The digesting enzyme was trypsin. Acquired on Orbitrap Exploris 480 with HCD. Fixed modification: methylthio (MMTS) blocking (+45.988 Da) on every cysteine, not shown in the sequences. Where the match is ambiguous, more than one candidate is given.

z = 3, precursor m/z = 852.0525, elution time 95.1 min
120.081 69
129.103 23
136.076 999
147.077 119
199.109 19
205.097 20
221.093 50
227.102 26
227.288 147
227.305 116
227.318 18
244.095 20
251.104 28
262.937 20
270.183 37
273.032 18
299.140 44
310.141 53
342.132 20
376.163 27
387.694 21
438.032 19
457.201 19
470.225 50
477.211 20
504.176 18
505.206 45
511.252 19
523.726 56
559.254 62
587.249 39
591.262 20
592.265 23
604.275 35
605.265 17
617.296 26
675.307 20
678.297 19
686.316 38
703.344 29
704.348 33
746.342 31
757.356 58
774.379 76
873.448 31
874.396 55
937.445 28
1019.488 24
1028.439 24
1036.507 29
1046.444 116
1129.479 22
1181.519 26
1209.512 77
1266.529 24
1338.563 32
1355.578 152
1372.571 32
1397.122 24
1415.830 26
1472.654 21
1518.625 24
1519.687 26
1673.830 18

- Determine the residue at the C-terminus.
  Alanine, symbol A.

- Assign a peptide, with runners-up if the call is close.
  FGGNEVVAVYYPEDKFEQGDYGA (0.99)

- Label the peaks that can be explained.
  120.08 imm(F), 136.08 imm(Y), 147.08 y2+, 199.11 internal-PE-CO, 205.10 b2+, 221.09 internal-YG, 227.10 internal-PE, 244.10 internal-NE, 270.18 internal-VVA, 310.14 y3+, 342.13 internal-PED, 376.16 b4+, 470.23 internal-PEDK, 477.21 a5+, 505.21 b5+, 587.25 b6-NH3+, 604.28 b6+, 617.30 internal-PEDKF, 678.30 y12++, 686.32 b7-NH3+, 703.34 b7+, 746.34 internal-PEDKFE, 757.36 b8-NH3+, 774.38 b8+, 873.45 b9+, 1019.49 b10-NH3+, 1036.51 b10+, 1129.48 y10+, 1338.56 y12-NH3+, 1355.58 y12+

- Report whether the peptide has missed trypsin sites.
  Yes; the enzyme missed 1, after K15.

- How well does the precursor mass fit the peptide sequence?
  That is an error of +0.8 ppm, since the calculated m/z is 852.0518.

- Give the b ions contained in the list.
  b2, b4, b5, b6, b7, b8, b9 and b10.